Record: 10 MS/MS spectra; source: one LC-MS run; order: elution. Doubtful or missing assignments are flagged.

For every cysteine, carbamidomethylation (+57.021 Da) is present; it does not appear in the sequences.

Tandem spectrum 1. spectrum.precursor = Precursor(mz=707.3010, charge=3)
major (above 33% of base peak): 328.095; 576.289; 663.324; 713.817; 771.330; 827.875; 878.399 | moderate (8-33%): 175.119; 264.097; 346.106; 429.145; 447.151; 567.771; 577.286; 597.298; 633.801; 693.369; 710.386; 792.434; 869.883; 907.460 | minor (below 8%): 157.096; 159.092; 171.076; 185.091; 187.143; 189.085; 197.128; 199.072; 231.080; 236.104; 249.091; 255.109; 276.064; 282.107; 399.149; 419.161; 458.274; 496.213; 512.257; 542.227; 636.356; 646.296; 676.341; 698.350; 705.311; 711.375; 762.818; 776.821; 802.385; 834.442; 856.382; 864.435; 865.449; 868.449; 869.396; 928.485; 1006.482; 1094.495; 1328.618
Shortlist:
1. ESM(ox)TLDCDQGFRPYNNR isolated at M+1 - 90%
Formula: C86H131N27O32S2 | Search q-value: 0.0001
Peak annotations: y1 at 175.119, a2 at 189.085, b2-18 at 199.072, int. M(ox)T-18 at 231.080, int. M(ox)T at 249.091, int. DC at 276.064, b3-18 at 346.106, b4-18 at 447.151, y8^2 at 512.257, y9-17^2 at 567.771, y9^2 at 576.289, y10^2 at 633.801, y5-17 at 646.296, y5 at 663.324, y11-17^2 at 705.311, y11^2 at 713.817, y12-17^2 at 762.818, y12^2 at 771.330, y13^2 at 827.875, y14-18^2 at 869.396, y14-17^2 at 869.883, y14^2 at 878.399, y8-17 at 1006.482

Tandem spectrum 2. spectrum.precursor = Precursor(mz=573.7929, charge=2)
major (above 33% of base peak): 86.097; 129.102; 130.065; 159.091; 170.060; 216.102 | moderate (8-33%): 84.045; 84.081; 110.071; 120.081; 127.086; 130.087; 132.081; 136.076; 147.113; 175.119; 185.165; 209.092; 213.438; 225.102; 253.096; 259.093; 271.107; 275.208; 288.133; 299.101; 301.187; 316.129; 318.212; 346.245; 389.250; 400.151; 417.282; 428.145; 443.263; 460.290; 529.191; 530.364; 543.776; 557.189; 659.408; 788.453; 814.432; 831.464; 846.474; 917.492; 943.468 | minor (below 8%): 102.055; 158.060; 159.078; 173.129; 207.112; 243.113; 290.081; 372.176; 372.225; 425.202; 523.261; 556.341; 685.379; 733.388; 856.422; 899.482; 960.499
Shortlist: no confident match

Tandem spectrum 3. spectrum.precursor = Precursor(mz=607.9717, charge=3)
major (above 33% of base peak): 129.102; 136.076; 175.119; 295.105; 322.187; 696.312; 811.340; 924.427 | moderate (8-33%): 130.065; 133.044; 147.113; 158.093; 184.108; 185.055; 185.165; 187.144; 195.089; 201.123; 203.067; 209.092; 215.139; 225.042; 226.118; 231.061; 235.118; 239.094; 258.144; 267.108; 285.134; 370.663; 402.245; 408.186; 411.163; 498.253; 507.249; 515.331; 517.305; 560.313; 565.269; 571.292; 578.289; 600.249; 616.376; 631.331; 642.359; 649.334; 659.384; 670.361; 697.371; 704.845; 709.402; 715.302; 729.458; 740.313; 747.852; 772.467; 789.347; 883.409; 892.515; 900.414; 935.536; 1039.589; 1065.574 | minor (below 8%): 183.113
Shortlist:
1. NKAECHFYIVVK(carb)DR - 40%
Peak annotations: Imm-C(cam) at 133.044, Imm-Y at 136.076, y1-17 at 158.093, y1 at 175.119, b2-17 at 226.118, b6^2 at 370.663, y4 at 560.313, y5-17 at 642.359, y5 at 659.384, b6 at 740.313, y6 at 772.467, y7 at 935.536, y8-17 at 1065.574

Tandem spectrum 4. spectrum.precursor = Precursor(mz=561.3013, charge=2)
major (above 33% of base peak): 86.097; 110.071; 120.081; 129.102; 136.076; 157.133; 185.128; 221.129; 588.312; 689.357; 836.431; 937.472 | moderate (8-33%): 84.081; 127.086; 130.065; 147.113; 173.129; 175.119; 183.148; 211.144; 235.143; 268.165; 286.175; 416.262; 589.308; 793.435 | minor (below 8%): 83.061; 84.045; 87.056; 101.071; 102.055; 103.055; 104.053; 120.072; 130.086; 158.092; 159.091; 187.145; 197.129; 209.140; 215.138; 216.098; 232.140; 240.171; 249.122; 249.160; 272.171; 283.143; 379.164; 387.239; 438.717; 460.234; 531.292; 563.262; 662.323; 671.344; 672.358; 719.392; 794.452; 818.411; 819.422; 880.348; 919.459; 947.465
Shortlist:
1. ALTFTGDQLR - 99%
Formula: C49H80N14O16 | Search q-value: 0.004
Peak annotations: Imm-Q-17 at 84.045, Imm-L/I at 86.097, Imm-Q at 101.071, Imm-F at 120.081, a2 at 157.133, y1-17 at 158.092, y1 at 175.119, b2 at 185.128, int. LT-28 at 187.145, int. LT-18 at 197.129, int. LT at 215.138, int. TF-28 at 221.129, int. TF at 249.122, b3-18 at 268.165, b3 at 286.175, y3 at 416.262, y8-18^2 at 460.234, y4 at 531.292, y5 at 588.312, y6-18 at 671.344, y6 at 689.357, y7-18 at 818.411, y7 at 836.431, y8-18 at 919.459, y8 at 937.472

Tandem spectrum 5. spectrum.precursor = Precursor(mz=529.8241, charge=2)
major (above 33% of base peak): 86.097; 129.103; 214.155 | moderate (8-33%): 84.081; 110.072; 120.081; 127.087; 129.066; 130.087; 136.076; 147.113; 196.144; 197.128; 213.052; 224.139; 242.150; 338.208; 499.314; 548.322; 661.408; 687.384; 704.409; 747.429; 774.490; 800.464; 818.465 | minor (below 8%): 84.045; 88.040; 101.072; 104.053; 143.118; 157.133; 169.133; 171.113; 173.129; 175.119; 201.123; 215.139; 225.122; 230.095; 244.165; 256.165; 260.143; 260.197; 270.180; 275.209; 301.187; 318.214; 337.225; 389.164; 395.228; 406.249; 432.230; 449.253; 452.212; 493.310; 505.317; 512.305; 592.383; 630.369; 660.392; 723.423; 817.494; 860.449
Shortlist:
1. QILGVVMK(carb)K - 90%
Formula: C47H87N13O12S | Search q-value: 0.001
Peak annotations: Imm-Q-17 at 84.045, Imm-K-17 at 84.081, Imm-L/I at 86.097, a1 at 101.072, Imm-M at 104.053, y1-18 at 129.103, y1-17 at 130.087, int. LG-28 at 143.118, y1 at 147.113, int. LG at 171.113, a2 at 214.155, b2-18 at 224.139, b2-17 at 225.122, b2 at 242.150, int. GVV at 256.165, int. LGV at 270.180, y2-17 at 301.187, y2 at 318.214, b3-18 at 337.225, b3-17 at 338.208, b4-17 at 395.228, y3-17 at 432.230, y3 at 449.253, b5-18 at 493.310, y4 at 548.322, b6-18 at 592.383, y5-17 at 630.369, y6-17 at 687.384, y6 at 704.409, b7-18 at 723.423, y7-17 at 800.464, y7 at 817.494

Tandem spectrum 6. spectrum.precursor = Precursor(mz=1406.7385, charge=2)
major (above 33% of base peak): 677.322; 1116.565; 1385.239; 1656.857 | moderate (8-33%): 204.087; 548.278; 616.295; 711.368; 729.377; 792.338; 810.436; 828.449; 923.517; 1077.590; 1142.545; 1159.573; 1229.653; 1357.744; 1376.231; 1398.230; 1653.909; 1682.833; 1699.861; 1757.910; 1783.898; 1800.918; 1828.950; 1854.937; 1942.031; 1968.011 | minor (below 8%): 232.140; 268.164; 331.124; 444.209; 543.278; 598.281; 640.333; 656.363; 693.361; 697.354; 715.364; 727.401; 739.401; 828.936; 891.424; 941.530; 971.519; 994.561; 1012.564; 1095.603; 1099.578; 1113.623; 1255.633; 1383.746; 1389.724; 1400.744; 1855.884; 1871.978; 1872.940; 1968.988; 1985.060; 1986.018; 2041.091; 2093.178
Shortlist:
1. ATISQDLVLATPSDKLPK(carb)VDESTQGR - 70%
2. ATISQDLVLATPSDK(carb)LPKVDESTQGR - 15%
Peak annotations for the leading candidate: y2 at 232.140, b3-18 at 268.164, int. SQD at 331.124, int. ISQD at 444.209, y5 at 548.278, b6-18 at 598.281, b6 at 616.295, y6 at 677.322, b7-18 at 711.368, b7 at 729.377, y7 at 792.338, b8-18 at 810.436, b8 at 828.449, y8 at 891.424, b9-18 at 923.517, b9 at 941.530, b10-18 at 994.561, b10 at 1012.564, b11-18 at 1095.603, b11 at 1113.623, y10-17 at 1142.545, y10 at 1159.573, y11-17 at 1255.633, y12-17 at 1383.746, precursor-17^2 at 1398.230, y12 at 1400.744, b16 at 1653.909, y15-17 at 1682.833, y15 at 1699.861, y16-17 at 1783.898, y16 at 1800.918, y17-17 at 1854.937, y17 at 1871.978, y18-17 at 1968.011, y18 at 1985.060

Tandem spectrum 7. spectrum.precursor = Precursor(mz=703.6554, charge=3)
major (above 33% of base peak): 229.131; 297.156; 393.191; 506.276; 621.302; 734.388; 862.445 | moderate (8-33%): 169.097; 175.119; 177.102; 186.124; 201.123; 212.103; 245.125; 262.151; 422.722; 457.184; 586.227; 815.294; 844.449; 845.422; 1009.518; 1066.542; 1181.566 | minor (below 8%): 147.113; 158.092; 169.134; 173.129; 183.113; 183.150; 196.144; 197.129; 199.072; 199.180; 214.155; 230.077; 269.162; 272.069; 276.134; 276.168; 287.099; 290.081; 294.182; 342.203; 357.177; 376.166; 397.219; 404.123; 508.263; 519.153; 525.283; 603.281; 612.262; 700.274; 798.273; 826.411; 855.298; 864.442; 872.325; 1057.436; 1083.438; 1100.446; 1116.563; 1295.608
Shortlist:
1. GK(carb)PAQCENDGFQIDIMSR - 85%
Formula: C86H137N27O31S2
Peak annotations: y1-17 at 158.092, int. PA at 169.097, y1 at 175.119, b2-17 at 212.103, b2 at 229.131, int. ND at 230.077, y2-17 at 245.125, y2 at 262.151, int. K(carb)P at 269.162, int. CE-18 at 272.069, int. FQ at 276.134, int. NDG at 287.099, int. CE at 290.081, int. PAQ at 297.156, int. IDI at 342.203, int. QID at 357.177, y3-17 at 376.166, y3 at 393.191, b4 at 397.219, int. CEN at 404.123, y7-18^2 at 422.722, int. PAQC at 457.184, y4 at 506.276, int. CEND at 519.153, b5 at 525.283, int. PAQCE at 586.227, y5 at 621.302, int. PAQCEN at 700.274, y6 at 734.388, y7-18 at 844.449, y7-17 at 845.422, y7 at 862.445, y8 at 1009.518, y9 at 1066.542, b10 at 1100.446, y10 at 1181.566, y11 at 1295.608

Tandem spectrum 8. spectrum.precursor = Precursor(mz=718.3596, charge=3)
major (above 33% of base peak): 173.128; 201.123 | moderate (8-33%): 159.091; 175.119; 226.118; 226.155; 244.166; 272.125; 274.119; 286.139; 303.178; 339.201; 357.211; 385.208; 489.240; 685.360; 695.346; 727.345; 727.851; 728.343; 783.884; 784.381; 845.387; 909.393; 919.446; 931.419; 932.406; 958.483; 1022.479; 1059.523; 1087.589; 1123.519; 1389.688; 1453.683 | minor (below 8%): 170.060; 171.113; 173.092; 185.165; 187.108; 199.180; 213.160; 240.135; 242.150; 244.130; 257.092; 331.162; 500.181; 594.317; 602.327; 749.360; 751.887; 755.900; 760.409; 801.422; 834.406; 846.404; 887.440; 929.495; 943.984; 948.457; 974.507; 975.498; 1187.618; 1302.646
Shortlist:
1. SLLGDVLSDKTLCM(ox)IGEQR isolated at M+2 - 90%
Formula: C89H155N25O32S2 | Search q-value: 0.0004
Peak annotations: a2 at 173.128, y1 at 175.119, b2 at 201.123, int. GDV at 272.125, int. LGD at 286.139, y2 at 303.178, int. SDK at 331.162, int. LGDV at 385.208, y4 at 489.240, y5 at 602.327, y6-64 at 685.360, y12-64^2 at 695.346, y12^2 at 727.345, y12^2 M+1 at 727.851, y6 at 749.360, y13-64^2 at 751.887, y13^2 at 783.884, y13^2 M+1 at 784.381, y16-64^2 at 887.440, y7 at 909.393, y16^2 at 919.446, y8-64 at 958.483, y8 at 1022.479, y9-64 at 1059.523, y9 at 1123.519, y10-64 at 1187.618, y11-64 at 1302.646, y12-64 at 1389.688, y12 at 1453.683

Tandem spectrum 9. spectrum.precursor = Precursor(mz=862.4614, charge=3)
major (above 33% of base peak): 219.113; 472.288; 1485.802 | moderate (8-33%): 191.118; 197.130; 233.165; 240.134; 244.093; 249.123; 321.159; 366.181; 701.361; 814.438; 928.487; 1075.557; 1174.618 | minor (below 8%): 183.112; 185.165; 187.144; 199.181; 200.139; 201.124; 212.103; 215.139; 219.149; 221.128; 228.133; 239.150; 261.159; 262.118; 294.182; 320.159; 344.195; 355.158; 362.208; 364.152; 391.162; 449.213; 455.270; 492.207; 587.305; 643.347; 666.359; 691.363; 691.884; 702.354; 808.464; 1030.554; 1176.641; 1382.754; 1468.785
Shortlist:
1. FAFITFDQKPTIVFNLNDPTVR isolated at M+2 - 90%
Formula: C122H183N29O33 | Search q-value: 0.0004
Peak annotations: int. TV-18 at 183.112, int. IT-28 at 187.144, a2 at 191.118, int. IT-18 at 197.130, int. TV at 201.124, int. IT at 215.139, b2 at 219.113, int. TF-28 at 221.128, y4-17^2 at 228.133, int. FI-28 at 233.165, int. DQ at 244.093, int. TF at 249.123, int. FI at 261.159, int. FN at 262.118, int. FIT-18 at 344.195, int. FIT at 362.208, int. TFD at 364.152, b3 at 366.181, int. FDQ at 391.162, y4 at 472.288, int. TFDQ at 492.207, y5 at 587.305, y6 at 701.361, y7 at 814.438, y8 at 928.487, y9 at 1075.557, y10 at 1174.618, y13-17 at 1468.785, y13 at 1485.802

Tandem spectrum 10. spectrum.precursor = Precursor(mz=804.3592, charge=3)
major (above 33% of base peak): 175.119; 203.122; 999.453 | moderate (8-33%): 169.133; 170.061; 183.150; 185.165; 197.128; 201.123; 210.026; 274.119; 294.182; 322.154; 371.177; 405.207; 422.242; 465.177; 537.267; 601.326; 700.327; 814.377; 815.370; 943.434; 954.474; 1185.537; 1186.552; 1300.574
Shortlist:
1. VMTGVSWWYDWGQNYDQFK isolated at M+1 - 90%
Formula: C114H148N26O31S | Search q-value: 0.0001
Peak annotations: a2 at 203.122, int. SW at 274.119, y2 at 294.182, b4-18 at 371.177, y3-17 at 405.207, y3 at 422.242, int. WYD at 465.177, y4 at 537.267, y5 at 700.327, y6 at 814.377, y8 at 999.453, y9 at 1185.537, y10 at 1300.574

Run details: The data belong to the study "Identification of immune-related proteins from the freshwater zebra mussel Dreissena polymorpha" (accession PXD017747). Source species: Dreissena polymorpha. Peptides were produced with trypsin as the protease. Measured on Q Exactive HF.